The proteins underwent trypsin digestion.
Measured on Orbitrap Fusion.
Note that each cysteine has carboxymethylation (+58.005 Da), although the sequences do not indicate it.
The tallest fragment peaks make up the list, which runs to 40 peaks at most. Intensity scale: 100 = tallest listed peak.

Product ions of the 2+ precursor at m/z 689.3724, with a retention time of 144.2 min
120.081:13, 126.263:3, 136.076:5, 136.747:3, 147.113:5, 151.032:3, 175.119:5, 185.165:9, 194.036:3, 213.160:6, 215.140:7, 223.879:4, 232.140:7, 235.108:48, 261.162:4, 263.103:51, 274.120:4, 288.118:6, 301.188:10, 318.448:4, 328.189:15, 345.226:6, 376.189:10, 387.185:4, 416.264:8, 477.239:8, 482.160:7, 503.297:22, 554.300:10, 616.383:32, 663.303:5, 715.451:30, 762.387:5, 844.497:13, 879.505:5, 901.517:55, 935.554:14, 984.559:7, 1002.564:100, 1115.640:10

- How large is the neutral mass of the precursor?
  (m/z − 1.00728) × 2 = 1376.730 Da.

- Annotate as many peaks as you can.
  175.119: y1+
232.140: y2+
345.226: y3+
416.264: y4+
503.297: y5+
616.383: y6+
715.451: y7+
844.497: y8+
901.517: y9+
1002.564: y10+
1115.640: y11+
263.103: b2+
376.189: b3+
477.239: b4+
663.303: b6+
984.559: y10-H2O+
235.108: a2+
185.165: int VI-CO
213.160: int VI
215.140: int IT
261.162: int FI
120.081: immonium F

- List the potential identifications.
  DFITGEVISALGR
Confidence: almost certain

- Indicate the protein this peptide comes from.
  Actin-binding LIM protein 3 (ABLIM3, O94929), residues 87 to 99.